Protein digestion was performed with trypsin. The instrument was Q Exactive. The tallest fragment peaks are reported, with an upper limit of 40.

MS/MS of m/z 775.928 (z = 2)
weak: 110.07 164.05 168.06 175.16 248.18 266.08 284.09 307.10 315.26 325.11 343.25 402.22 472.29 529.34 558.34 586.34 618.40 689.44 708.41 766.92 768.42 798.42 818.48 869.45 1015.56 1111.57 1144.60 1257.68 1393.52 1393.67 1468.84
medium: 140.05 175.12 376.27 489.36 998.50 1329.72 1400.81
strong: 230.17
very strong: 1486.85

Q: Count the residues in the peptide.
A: Residues: 9.

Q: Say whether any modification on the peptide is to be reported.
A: Modified: yes (a TMT 6/10/11-plex tag on the N-terminus, oxidation on M4 and a TMT 6/10/11-plex tag on K9).

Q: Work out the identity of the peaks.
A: [(230.17, "tag ion"), (315.26, "a1"), (343.25, "b1"), (376.27, "y1"), (472.29, "b2"), (489.36, "y2"), (558.34, "a3"), (586.34, "b3"), (618.40, "y3"), (689.44, "y4"), (766.92, "precursor-H2O^2"), (798.42, "b5-CH4SO"), (818.48, "y5"), (869.45, "b6-CH4SO"), (998.50, "b7-CH4SO"), (1015.56, "y7-CH4SO"), (1111.57, "b8-CH4SO"), (1144.60, "y8-CH4SO")]

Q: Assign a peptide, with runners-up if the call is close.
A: [TMT6plex]-LENM[Oxidation]EAEIK[TMT6plex] [99%]

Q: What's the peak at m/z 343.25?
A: m/z 343.25: b1, the first residue (L), charge 1+.

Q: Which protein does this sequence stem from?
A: Uncharacterized protein (NEMVEDRAFT_v1g104066, A7S4A6), residues 39 to 47.